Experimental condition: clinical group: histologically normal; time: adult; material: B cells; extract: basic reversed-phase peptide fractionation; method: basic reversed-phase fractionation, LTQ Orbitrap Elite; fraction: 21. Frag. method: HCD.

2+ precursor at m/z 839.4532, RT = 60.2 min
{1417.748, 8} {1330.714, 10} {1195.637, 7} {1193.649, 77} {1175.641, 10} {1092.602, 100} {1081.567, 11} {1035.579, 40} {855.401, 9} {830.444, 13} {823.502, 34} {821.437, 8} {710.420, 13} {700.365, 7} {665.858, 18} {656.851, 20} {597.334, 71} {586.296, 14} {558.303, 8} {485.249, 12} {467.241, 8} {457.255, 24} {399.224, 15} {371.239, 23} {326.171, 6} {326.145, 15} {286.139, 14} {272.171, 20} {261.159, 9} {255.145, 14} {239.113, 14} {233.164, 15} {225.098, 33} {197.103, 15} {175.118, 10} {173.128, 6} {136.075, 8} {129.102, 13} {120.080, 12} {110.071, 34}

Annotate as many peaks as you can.
y1 175.12, y2 272.17, y3 371.24, y5 597.33, y6 710.42, y7 823.50, y9 1035.58, y10 1092.60, y11 1193.65, y12 1330.71, y12++ 665.86, y13 1417.75, b2 261.16, b4 485.25, b5 586.30, b8 855.40, b10 1081.57, y2-NH3 255.15, y11-H2O 1175.64, y12-H2O++ 656.85, y13-H2O++ 700.37, b4-H2O 467.24, a2 233.16, a4 457.26, a5 558.30, precursor-H2O++ 830.44, internal SH-CO 197.10, internal SH 225.10, internal HT 239.11, internal SHT 326.15, internal PDL 326.17, imm H 110.07, imm F 120.08

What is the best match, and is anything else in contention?
FLSHTGPDLIPEVPR 99%

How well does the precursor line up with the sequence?
The mass error is +1.9 ppm, as the calculated m/z is 839.4516.

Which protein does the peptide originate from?
G protein-coupled receptor kinase 6 (GRK6, P43250), residues 109 to 123.